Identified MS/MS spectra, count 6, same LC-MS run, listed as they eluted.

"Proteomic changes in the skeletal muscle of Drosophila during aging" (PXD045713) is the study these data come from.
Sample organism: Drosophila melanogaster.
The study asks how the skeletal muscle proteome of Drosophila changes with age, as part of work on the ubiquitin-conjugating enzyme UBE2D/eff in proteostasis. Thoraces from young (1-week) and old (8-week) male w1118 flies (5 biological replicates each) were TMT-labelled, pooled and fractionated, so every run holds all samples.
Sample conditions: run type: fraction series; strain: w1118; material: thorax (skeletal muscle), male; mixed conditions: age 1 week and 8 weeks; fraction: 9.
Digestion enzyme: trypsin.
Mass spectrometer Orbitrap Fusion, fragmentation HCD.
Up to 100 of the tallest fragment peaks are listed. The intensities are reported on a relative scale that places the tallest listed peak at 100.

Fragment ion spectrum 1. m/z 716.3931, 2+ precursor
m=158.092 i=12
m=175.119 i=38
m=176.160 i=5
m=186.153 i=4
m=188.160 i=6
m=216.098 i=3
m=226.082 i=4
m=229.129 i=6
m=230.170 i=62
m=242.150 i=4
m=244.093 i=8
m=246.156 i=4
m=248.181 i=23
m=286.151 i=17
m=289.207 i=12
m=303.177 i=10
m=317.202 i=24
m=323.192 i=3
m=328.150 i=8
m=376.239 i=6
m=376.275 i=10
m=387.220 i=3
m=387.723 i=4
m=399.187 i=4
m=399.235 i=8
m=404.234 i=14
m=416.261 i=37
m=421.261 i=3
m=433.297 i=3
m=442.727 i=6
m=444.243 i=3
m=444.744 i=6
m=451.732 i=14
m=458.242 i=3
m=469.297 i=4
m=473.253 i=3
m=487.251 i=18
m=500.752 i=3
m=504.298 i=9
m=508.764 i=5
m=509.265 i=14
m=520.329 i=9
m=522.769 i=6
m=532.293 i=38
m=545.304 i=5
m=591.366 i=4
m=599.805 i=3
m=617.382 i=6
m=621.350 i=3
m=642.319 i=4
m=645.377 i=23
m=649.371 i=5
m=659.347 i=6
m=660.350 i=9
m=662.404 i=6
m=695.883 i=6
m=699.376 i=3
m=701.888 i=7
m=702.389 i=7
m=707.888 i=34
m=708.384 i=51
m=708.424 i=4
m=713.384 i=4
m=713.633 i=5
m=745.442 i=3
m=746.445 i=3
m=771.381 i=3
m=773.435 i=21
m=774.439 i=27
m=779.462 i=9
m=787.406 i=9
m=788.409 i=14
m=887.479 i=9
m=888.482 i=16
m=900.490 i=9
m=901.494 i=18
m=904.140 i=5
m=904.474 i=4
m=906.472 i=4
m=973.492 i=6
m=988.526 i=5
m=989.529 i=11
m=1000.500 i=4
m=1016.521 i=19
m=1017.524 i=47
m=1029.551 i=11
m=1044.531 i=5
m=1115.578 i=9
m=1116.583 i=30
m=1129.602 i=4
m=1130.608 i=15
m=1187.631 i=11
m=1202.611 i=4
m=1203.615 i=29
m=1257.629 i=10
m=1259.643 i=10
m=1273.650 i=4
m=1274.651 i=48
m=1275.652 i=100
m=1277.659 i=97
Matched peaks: 158.092 y1-NH3 | 175.119 y1 | 229.129 y2-NH3 | 230.170 whole tag | 242.150 internal LGA | 246.156 y2 | 286.151 y3-NH3 | 289.207 a1 | 303.177 y3 | 317.202 b1 | 376.239 a2 | 399.235 y4-NH3 | 404.234 b2 | 416.261 y4 | 504.298 a3 | 532.293 b3 | 545.304 y5 | 617.382 a4 | 642.319 y6-NH3 | 645.377 b4 | 659.347 y6 | 745.442 a5 | 773.435 b5 | 787.406 y7 | 887.479 b6 | 900.490 y8 | 988.526 a7 | 1016.521 b7 | 1115.578 y10 | 1129.602 b8
Proposed sequence: (+229.16)-SSQLQNELGAR (confidence 0.99)
Cleavages seen: 10 of 10
Residues the ladder does not order: none

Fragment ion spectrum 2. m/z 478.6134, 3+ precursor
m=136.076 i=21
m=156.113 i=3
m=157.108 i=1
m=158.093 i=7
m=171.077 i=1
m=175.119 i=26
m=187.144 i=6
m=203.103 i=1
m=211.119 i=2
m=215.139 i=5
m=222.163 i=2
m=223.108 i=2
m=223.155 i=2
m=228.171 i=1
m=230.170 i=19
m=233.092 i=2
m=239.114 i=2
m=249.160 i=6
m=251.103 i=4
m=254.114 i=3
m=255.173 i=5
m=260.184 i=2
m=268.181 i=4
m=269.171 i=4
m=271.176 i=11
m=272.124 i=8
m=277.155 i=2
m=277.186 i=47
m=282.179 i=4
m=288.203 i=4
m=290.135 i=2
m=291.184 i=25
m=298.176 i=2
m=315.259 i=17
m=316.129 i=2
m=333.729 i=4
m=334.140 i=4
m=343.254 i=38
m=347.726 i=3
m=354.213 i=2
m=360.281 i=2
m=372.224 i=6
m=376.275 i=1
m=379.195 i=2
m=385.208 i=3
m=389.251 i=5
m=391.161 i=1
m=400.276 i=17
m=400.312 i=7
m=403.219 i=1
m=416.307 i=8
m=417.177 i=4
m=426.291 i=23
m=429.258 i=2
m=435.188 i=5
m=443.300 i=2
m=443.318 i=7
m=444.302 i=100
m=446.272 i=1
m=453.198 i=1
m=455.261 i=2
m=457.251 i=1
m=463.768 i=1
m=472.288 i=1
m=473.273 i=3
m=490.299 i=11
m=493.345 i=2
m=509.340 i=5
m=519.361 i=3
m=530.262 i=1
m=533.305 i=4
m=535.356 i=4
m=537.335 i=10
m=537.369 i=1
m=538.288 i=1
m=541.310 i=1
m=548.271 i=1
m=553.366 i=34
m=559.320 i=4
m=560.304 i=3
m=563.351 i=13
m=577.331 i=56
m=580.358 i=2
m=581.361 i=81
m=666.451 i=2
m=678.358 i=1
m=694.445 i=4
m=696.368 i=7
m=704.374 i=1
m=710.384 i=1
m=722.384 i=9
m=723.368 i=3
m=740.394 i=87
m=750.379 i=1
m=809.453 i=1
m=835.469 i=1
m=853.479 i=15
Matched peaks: 136.076 Y immonium | 157.108 y1-H2O | 158.093 y1-NH3 | 175.119 y1 | 187.144 internal TL-CO | 203.103 internal TT | 211.119 internal TH-CO | 215.139 internal TL | 223.108 internal YS-CO | 230.170 whole tag | 233.092 internal YS-H2O | 239.114 internal TH | 249.160 internal IY-CO | 251.103 internal YS | 271.176 y2-NH3 | 272.124 internal STT-H2O | 277.155 internal IY | 282.179 b3-H2O++ | 288.203 y2 | 290.135 internal STT | 291.184 b3++ | 315.259 a1 | 343.254 b1 | 347.726 b4++ | 372.224 y3-NH3 | 389.251 y3 | 403.219 internal STTL | 416.307 a2 | 426.291 b2-H2O | 429.258 b5++ | 444.302 b2 | 453.198 internal YSTT | 463.768 b6-H2O++ | 472.288 y4-H2O | 473.273 y4-NH3 | 490.299 y4 | 553.366 a3 | 559.320 y5-H2O | 560.304 y5-NH3 | 563.351 b3-H2O | 577.331 y5 | 581.361 b3 | 666.451 a4 | 694.445 b4 | 722.384 y6-H2O | 723.368 y6-NH3 | 740.394 y6 | 835.469 y7-H2O | 853.479 y7
Proposed sequence: (+229.16)-ITHIYSTTLR (confidence 0.99)
Cleavages seen: 9 of 9
Residues the ladder does not order: none

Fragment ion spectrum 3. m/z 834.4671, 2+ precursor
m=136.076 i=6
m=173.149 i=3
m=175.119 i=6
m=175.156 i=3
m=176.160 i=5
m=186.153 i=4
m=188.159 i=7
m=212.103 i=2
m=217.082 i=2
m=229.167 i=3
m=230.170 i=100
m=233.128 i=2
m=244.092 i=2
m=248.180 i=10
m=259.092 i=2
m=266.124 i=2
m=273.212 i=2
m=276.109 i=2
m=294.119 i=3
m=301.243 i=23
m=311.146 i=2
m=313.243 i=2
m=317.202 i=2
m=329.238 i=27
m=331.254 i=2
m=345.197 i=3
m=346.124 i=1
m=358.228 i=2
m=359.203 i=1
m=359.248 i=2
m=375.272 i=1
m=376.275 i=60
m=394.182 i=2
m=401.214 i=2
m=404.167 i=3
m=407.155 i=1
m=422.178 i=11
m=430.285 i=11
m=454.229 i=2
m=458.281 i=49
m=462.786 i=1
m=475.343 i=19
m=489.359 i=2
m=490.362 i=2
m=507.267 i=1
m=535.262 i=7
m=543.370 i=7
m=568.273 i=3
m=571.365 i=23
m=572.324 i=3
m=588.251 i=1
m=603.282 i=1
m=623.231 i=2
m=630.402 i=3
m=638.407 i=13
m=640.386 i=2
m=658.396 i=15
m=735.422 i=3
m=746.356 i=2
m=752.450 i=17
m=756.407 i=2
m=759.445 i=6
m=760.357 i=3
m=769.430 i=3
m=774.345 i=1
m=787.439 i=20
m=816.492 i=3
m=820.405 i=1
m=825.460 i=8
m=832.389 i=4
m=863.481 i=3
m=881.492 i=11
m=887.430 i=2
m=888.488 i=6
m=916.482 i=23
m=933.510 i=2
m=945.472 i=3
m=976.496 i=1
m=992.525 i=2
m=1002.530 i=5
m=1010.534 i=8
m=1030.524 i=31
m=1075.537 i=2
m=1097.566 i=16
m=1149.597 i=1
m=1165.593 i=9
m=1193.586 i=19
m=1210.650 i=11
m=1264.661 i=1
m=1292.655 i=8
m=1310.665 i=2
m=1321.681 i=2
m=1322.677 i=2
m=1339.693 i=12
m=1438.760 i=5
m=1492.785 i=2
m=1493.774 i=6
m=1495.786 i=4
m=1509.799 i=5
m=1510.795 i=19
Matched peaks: 136.076 Y immonium | 217.082 internal SE | 230.170 whole tag | 244.092 internal EN | 259.092 internal EE | 301.243 a1 | 329.238 b1 | 346.124 internal SEE | 359.248 y1-NH3 | 376.275 y1 | 407.155 internal ENY | 430.285 a2 | 458.281 b2 | 475.343 y2 | 543.370 a3 | 571.365 b3 | 630.402 a4 | 638.407 y3 | 640.386 b4-H2O | 658.396 b4 | 735.422 y4-NH3 | 752.450 y4 | 759.445 a5 | 769.430 b5-H2O | 787.439 b5 | 825.460 precursor-H2O++ | 863.481 y5-H2O | 881.492 y5 | 888.488 a6 | 916.482 b6 | 992.525 y6-H2O | 1002.530 a7 | 1010.534 y6 | 1030.524 b7 | 1097.566 y7 | 1165.593 a8 | 1193.586 b8 | 1210.650 y8 | 1264.661 a9 | 1292.655 b9 | 1321.681 y9-H2O | 1322.677 y9-NH3 | 1339.693 y9
Proposed sequence: (+229.16)-VELSEENYVK(+229.16) (confidence 0.99)
Cleavages seen: 9 of 9
Residues the ladder does not order: none

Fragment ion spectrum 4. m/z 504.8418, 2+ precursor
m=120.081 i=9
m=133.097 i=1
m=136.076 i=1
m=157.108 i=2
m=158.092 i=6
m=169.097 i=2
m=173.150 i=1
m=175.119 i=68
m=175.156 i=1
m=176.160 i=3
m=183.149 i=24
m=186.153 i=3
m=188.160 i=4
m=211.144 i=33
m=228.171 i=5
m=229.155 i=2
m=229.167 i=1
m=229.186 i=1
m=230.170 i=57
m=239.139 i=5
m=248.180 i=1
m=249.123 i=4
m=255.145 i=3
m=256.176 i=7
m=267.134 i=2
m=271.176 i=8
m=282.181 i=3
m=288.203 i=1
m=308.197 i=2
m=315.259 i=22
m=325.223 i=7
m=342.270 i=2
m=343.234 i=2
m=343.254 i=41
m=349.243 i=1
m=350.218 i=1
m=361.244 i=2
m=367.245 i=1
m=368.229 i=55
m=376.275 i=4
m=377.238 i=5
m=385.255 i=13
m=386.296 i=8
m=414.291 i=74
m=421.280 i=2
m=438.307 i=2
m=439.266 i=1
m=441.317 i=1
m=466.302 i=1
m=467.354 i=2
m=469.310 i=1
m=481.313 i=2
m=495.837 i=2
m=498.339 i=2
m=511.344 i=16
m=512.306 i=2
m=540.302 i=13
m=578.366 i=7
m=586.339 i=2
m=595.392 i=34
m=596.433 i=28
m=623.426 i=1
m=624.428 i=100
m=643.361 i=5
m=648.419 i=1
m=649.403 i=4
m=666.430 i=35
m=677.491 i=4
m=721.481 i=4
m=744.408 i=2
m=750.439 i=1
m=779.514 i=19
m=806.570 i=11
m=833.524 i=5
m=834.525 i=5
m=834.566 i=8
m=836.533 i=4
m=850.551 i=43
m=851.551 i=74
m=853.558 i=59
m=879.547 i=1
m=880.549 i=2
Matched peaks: 157.108 y1-H2O | 158.092 y1-NH3 | 169.097 internal AP | 175.119 y1 | 183.149 internal PL-CO | 211.144 internal PL | 230.170 whole tag | 271.176 y2-NH3 | 282.181 internal APL | 288.203 y2 | 308.197 internal PLP | 315.259 a1 | 343.254 b1 | 367.245 y3-H2O | 368.229 y3-NH3 | 385.255 y3 | 386.296 a2 | 414.291 b2 | 421.280 internal PLPI | 481.313 y4-NH3 | 495.837 precursor-H2O++ | 498.339 y4 | 511.344 b3 | 578.366 y5-NH3 | 595.392 y5 | 596.433 a4 | 624.428 b4 | 649.403 y6-NH3 | 666.430 y6 | 721.481 b5 | 806.570 a6 | 834.566 b6
Proposed sequence: (+229.16)-LAPLPIR (confidence 0.99)
Cleavages seen: 6 of 6
Residues the ladder does not order: none

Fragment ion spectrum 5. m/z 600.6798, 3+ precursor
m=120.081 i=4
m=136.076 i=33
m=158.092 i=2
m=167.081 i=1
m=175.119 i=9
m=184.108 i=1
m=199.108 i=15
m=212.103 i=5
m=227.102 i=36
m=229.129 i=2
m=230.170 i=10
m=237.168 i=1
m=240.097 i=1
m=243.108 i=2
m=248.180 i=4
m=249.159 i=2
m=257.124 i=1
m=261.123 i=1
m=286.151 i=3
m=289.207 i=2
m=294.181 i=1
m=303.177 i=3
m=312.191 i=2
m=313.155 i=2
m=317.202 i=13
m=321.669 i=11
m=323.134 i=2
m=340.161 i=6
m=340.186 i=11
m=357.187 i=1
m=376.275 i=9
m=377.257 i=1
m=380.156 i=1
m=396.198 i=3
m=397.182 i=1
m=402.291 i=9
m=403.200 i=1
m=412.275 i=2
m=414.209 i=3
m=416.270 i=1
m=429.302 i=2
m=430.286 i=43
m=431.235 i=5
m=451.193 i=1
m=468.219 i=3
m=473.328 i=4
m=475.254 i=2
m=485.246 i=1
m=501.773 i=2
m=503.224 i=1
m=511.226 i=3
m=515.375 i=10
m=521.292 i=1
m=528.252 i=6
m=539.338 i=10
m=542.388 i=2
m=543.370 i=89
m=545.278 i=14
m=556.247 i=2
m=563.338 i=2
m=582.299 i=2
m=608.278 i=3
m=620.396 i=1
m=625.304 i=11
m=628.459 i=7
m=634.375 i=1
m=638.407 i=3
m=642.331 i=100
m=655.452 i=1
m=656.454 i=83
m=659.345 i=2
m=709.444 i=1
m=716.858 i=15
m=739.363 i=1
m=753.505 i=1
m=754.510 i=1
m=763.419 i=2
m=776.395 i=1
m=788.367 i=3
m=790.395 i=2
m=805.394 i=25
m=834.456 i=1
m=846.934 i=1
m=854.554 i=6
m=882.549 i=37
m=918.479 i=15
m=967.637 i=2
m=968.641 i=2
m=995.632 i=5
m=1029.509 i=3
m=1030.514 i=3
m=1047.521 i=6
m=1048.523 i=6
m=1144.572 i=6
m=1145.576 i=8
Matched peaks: 136.076 Y immonium | 158.092 y1-NH3 | 175.119 y1 | 184.108 internal PN-CO | 199.108 internal PE-CO | 212.103 internal PN | 227.102 internal PE | 229.129 internal QQ-CO | 230.170 whole tag | 243.108 internal NQ | 257.124 internal QQ | 261.123 internal YP | 286.151 y2-NH3 | 289.207 a1 | 303.177 y2 | 313.155 y5-NH3++ | 317.202 b1 | 321.669 y5++ | 340.161 internal PNQ | 340.186 internal LPE | 402.291 a2 | 403.200 y6++ | 412.275 b2-H2O | 414.209 y3-NH3 | 430.286 b2 | 431.235 y3 | 468.219 internal PNQQ | 503.224 internal YPNQ | 515.375 a3 | 528.252 y4-NH3 | 543.370 b3 | 545.278 y4 | 625.304 y5-NH3 | 628.459 a4 | 642.331 y5 | 656.454 b4 | 753.505 b5 | 788.367 y6-NH3 | 805.394 y6 | 854.554 a6 | 882.549 b6 | 918.479 y7 | 967.637 a7 | 968.641 a7 isotope | 995.632 b7 | 1029.509 y8-H2O | 1030.514 y8-H2O isotope | 1047.521 y8 | 1048.523 y8 isotope | 1144.572 y9 | 1145.576 y9 isotope
Proposed sequence: (+229.16)-SLLLPELYPNQQR (confidence 0.99)
Cleavages seen: 12 of 12
Residues the ladder does not order: none

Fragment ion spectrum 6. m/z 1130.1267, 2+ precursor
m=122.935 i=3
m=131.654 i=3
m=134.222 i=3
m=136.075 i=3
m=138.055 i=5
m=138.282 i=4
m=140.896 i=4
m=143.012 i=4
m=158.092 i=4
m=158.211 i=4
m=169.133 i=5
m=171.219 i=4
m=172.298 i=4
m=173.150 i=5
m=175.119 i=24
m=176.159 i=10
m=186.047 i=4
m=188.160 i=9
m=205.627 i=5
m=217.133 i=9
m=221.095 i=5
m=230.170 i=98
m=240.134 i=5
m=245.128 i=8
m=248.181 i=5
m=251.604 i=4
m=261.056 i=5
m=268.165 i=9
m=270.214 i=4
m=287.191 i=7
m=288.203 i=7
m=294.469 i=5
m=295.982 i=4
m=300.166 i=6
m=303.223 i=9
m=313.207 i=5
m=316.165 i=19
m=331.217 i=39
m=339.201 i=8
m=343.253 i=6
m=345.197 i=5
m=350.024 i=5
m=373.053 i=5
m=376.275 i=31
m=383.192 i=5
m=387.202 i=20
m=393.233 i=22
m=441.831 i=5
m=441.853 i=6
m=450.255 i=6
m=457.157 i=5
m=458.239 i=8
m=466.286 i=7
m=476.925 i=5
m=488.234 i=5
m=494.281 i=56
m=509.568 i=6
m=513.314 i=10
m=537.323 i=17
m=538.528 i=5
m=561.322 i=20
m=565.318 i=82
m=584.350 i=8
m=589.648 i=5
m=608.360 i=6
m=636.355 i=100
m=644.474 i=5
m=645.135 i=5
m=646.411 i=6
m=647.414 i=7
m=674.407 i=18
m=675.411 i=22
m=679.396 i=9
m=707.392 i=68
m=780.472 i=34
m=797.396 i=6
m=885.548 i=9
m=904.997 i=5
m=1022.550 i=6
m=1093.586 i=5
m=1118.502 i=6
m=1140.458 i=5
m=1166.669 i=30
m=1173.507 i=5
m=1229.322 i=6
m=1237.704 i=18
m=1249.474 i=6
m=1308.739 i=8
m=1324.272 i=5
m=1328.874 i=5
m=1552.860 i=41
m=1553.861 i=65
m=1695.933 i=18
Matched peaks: 136.075 Y immonium | 158.092 y1-NH3 | 175.119 y1 | 217.133 internal PF-CO | 230.170 whole tag | 240.134 internal AAP | 245.128 internal PF | 268.165 internal APV | 300.166 y3-NH3 | 303.223 a1 | 316.165 internal APF | 331.217 b1 | 339.201 internal AAPV | 387.202 internal AAPF | 466.286 a2 | 494.281 b2 | 513.314 y5 | 537.323 a3 | 565.318 b3 | 584.350 y6 | 608.360 a4 | 636.355 b4 | 679.396 a5 | 707.392 b5 | 780.472 y8 | 1022.550 b8 | 1093.586 b9 | 1166.669 y12 | 1237.704 y13 | 1308.739 y14 | 1552.860 y16 | 1553.861 y16 isotope
Proposed sequence: (+229.16)-TYAAAPFAAPFAAPVAPVAAR (confidence 0.99)
Cleavages seen: 12 of 20
Residues the ladder does not order: P6-F7, P10-A13, P14-V15, P17-A20